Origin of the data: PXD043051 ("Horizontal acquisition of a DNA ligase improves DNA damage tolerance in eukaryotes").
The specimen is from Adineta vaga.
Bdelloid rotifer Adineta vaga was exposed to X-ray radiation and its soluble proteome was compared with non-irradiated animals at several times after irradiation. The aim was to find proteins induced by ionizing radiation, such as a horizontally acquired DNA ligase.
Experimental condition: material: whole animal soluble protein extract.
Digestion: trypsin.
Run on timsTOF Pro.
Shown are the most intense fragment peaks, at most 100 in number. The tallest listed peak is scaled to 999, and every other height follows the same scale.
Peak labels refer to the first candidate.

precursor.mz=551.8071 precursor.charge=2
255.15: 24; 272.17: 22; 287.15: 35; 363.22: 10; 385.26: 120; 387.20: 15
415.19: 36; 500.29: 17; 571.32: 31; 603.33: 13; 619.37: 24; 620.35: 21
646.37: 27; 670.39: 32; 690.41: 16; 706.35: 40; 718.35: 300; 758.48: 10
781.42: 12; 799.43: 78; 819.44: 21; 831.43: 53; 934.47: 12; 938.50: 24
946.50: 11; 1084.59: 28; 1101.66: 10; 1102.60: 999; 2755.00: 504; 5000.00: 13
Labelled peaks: y_2-17 (255.15) | y_2 (272.17) | b_2-17 (287.15) | y_3 (385.26) | y_4 (500.29) | y_5 (571.32) | b_5 (603.33) | y_6 (670.39) | b_6 (718.35) | y_7-18 (781.42) | y_7 (799.43) | b_7 (831.43) | y_8-17 (938.50) | parent (1102.60)
Peptide matches:
* FREVADIPR 0.99
Mods: none; Mass error: +5.9 ppm; Intensity explained: 69%; Bonds covered: 6 of 8; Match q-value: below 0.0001